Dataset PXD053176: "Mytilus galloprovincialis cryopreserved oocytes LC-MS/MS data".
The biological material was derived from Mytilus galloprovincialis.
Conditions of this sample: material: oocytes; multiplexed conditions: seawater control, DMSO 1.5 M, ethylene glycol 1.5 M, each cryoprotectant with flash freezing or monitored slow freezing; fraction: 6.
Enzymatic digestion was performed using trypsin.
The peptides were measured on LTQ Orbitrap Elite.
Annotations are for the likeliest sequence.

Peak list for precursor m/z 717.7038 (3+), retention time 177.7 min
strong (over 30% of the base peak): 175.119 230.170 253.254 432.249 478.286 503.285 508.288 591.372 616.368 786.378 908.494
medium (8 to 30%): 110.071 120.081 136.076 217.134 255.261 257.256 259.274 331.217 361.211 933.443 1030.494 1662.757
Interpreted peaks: 175.119 y1, 508.288 y4, 786.378 y6, 933.443 y7, 1030.494 y8, 331.217 b1, 478.286 b2, 591.372 b3, 908.494 b6, 120.081 F immonium, 136.076 Y immonium, 230.170 cleaved tag
Candidate sequences: {"[TMT6plex]-TFITTDVNPFYDSFVR": "99%"}
Formula: C98[13C]4H148N21[15N]O29; Monoisotopic mass: 2150.0887 Da; Error: +0.4 ppm; Intensity explained: 61%; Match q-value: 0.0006